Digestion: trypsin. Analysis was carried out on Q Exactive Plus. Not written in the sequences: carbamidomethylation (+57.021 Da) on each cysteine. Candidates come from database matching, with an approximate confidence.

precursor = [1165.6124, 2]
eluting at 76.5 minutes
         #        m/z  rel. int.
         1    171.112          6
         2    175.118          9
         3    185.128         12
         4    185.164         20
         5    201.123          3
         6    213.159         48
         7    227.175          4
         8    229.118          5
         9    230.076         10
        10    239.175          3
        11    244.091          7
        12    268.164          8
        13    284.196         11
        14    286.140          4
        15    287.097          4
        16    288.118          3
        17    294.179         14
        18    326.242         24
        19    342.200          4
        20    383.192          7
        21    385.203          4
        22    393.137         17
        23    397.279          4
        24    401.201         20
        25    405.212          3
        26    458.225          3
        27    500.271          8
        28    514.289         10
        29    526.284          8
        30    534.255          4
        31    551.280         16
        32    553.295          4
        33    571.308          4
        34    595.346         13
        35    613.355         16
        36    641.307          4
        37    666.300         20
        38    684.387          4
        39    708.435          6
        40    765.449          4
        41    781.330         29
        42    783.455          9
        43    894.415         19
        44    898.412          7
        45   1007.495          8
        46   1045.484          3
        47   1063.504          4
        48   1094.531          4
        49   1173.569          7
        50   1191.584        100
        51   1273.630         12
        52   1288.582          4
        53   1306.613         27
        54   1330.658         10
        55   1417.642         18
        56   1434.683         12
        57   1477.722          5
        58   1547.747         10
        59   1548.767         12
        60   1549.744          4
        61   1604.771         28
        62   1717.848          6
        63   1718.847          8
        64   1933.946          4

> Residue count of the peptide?
Number of residues: 21.

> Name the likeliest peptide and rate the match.
LVLATDLGLQDPSLLDDQEFK - 99%

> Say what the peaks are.
1191.584	y10
213.159	b2
781.330	y6
1604.771	y14
1306.613	y11
326.242	b3
666.300	y5
185.164	a2
401.201	int(LATD)
894.415	y7
1417.642	y12-NH3
613.355	b6
551.280	y4
294.179	y2
595.346	b6-H2O
185.128	int(LA)
1434.683	y12
284.196	int(VLA)
1547.747	y13
783.455	b8
1007.495	y8
526.284	int(PSLLD)
1718.847	y15 M+1
244.091	int(QD)
1173.569	y10-H2O
1717.848	y15
171.112	int(LG)
708.435	b7-H2O
229.118	int(DL)
286.140	int(DLG)
397.279	b4
765.449	b8-H2O
1933.946	y17
342.200	int(LLD)
227.175	int(LL)
1288.582	y11-H2O
641.307	int(PSLLDD)
1094.531	y9
534.255	y4-NH3
201.123	int(SL)
288.118	int(ATD)
405.212	y3-H2O

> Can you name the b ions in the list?
b2, b3, b4, b6 and b8.

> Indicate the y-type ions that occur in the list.
y2, y4, y5, y6, y7, y8, y9, y10, y11, y12, y13, y14, y15 and y17.

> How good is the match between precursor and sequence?
Calculated m/z: 1165.6099; error: +2.1 ppm.

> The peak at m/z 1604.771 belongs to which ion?
The ion observed at m/z 1604.771 is y14. It represents the last 14 residues (GLQDPSLLDDQEFK), charge 1+.